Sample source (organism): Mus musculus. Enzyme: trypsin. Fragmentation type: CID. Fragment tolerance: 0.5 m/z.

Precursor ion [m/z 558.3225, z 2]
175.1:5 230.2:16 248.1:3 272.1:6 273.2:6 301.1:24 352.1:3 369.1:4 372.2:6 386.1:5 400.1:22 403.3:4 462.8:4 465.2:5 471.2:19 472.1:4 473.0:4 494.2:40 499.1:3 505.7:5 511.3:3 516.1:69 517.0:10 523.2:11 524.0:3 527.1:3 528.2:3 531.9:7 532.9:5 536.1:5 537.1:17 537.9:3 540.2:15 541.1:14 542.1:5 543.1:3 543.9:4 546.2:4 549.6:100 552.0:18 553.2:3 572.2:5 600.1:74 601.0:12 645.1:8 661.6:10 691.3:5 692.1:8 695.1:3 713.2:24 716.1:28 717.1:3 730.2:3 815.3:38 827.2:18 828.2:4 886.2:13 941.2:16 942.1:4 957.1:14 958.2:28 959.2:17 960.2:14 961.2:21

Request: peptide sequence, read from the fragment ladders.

The precursor, m/z 558.3225 with charge state 2+, has neutral mass 1114.630 Da.

y series, reading in from the C-terminus, initial value water plus a proton (19.018):
y1 175.1: +156.1 = R
y? 516.1: +341.0 = a stretch of undetermined residues
y? 645.1: +129.0 = E
y? 716.1: +71.0 = A
y? 815.3: +99.2 = V
Delta (MH+ - last y): 300.3 = A with the terminal +229.16

b series read N-terminus first; origin at a proton (1.007):
b1 301.1: +300.1 = A with the terminal +229.16
b2 400.1: +99.0 = V
b3 471.2: +71.1 = A
b4 600.1: +128.9 = E
b5 713.2: +113.1 = L/I
b6 827.2: +114.0 = N
b7 941.2: +114.0 = N
Between the last b ion and the whole peptide (MH+ - H2O): 156.4 = R

The matched peptide reads (tmt)-AVAELNNR and has a calculated mass of 1114.630 Da. The steps do not tell L from I, so the letters chosen there are not shown by the ladders.

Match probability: 99%
Peak labels: y1 = 175.1; y4 = 516.1; y5 = 645.1; y6 = 716.1; y7 = 815.3; b1 = 301.1; b2 = 400.1; b3 = 471.2; b4 = 600.1; b5 = 713.2; b6 = 827.2; b7 = 941.2; y3-NH3 = 386.1; y4-NH3 = 499.1; b5-H2O = 695.1; a1 = 273.2; a2 = 372.2; a4 = 572.2; precursor-H2O 2+ = 549.6; b3 13C = 472.1; y4 13C = 517.0; b4 13C = 601.0; y6 13C = 717.1; b6 13C = 828.2; b7 13C = 942.1